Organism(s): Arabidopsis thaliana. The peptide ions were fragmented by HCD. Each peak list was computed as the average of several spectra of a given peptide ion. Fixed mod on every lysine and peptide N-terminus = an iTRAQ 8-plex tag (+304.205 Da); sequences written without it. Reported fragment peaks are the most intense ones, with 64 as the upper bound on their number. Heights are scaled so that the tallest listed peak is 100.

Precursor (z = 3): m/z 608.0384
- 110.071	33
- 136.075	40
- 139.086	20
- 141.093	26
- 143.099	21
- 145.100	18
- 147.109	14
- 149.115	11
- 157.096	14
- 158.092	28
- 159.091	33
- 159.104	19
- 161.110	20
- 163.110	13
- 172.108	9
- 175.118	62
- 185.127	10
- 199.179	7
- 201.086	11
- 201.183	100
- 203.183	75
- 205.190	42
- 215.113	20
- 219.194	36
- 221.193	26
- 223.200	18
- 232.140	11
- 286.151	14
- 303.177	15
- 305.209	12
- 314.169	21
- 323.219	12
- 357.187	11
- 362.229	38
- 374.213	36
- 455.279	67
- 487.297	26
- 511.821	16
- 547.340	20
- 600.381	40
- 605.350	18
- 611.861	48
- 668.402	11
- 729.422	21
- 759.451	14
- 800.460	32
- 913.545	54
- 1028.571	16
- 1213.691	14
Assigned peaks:
y1 +R: 175.118
y2 +G: 232.140
y3 +A: 303.177
y4 +A: 374.213
y5 +I: 487.297
y6 +L: 600.381
y7 +E: 729.422
y8 +A: 800.460
y9 +L: 913.545
y10 +D: 1028.571
b1 +G: 362.229
b3(2+) +KD: 455.279
b4(2+) +L: 511.821
b5(2+) +A: 547.340
b6(2+) +E: 611.861
b7(2+) +L: 668.402
y1-NH3: 158.092
y2-NH3: 215.113
y3-NH3: 286.151
y4-NH3: 357.187
internal LA: 185.127
internal AE: 201.086
internal LAE: 314.169
whole tag: 305.209
Ranked matches:
#1 GKDLAELIAAGR (confidence 0.99)
PTMs: only the fixed ones
Formula: C66[13C]14H140N22[15N]2O23
Theoretical neutral mass: 1821.0934 Da
Matched intensity: 50%
Bond coverage: 11 of 11
Stretches of unproven order: none